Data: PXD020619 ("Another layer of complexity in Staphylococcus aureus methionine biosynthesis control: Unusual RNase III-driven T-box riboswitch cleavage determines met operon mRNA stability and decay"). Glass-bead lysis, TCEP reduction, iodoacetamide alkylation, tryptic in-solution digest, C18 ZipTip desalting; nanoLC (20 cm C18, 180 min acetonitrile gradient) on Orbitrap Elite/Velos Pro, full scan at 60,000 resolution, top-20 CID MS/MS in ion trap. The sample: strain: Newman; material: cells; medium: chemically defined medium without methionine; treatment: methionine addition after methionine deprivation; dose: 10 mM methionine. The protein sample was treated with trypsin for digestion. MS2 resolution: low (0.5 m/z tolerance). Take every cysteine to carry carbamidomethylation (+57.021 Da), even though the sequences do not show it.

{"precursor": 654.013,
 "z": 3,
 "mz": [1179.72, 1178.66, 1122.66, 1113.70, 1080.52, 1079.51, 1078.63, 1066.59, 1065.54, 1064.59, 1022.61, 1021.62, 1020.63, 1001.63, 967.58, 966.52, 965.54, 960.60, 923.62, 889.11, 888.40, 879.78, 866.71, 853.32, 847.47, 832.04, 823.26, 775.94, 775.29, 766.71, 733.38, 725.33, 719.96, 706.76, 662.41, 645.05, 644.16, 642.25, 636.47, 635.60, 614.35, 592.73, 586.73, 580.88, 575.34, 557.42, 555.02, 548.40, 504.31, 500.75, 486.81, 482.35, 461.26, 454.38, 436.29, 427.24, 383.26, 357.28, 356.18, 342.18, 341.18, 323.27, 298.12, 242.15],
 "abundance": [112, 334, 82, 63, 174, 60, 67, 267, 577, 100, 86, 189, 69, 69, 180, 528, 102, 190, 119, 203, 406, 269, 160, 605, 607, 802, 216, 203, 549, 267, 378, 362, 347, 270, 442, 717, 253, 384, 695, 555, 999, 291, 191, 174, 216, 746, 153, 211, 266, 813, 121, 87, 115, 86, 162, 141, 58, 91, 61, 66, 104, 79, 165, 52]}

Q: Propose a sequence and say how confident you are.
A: ALILHADHELNASAFTAR[+10.0083]
Posterior probability: 99%

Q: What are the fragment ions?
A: 357.28 -> y(3)+, 504.31 -> y(4)+, 575.34 -> y(5)+, 662.41 -> y(6)+, 733.38 -> y(7)+, 847.47 -> y(8)+, 960.60 -> y(9)+, 706.76 -> y(13)++, 775.29 -> y(14)++, 832.04 -> y(15)++, 555.02 -> y(15)+++, 298.12 -> b(3)+, 548.40 -> b(5)+, 436.29 -> b(8)++, 500.75 -> b(9)++, 1113.70 -> b(10)+, 557.42 -> b(10)++, 853.32 -> b(16)++, 719.96 -> b(14)-H2O++, 383.26 -> a(4)+, 592.73 -> y(16)+++ or b(17)+++, 888.40 -> y(16)++ or b(17)++

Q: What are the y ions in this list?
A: y3, y4, y5, y6, y7, y8, y9, y13, y14 and y15.

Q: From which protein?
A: Citrate synthase (citZ, A0A0H3K8Z0), residues 177 to 194.